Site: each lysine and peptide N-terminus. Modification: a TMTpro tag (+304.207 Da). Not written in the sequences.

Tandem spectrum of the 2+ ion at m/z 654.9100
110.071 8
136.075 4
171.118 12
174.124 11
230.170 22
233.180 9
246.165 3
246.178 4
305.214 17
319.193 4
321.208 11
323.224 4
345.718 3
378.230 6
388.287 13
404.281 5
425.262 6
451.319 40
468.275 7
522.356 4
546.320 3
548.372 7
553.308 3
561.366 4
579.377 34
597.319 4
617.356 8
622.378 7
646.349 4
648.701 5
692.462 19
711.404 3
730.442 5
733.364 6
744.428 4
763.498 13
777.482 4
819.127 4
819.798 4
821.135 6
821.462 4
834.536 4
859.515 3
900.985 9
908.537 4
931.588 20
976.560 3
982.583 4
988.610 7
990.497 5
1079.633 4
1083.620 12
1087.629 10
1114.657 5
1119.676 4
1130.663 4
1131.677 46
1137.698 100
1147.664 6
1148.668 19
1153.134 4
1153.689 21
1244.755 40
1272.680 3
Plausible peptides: not identified
Measured neutral mass: 1307.805 Da

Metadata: The sample derives from Mus musculus. The sample: strain: C57BL/6J; genotype: wild type; mixed in run: ages 6, 15, 24 and 30 months. Digest: trypsin. The mass spectrometer was Orbitrap Fusion Lumos.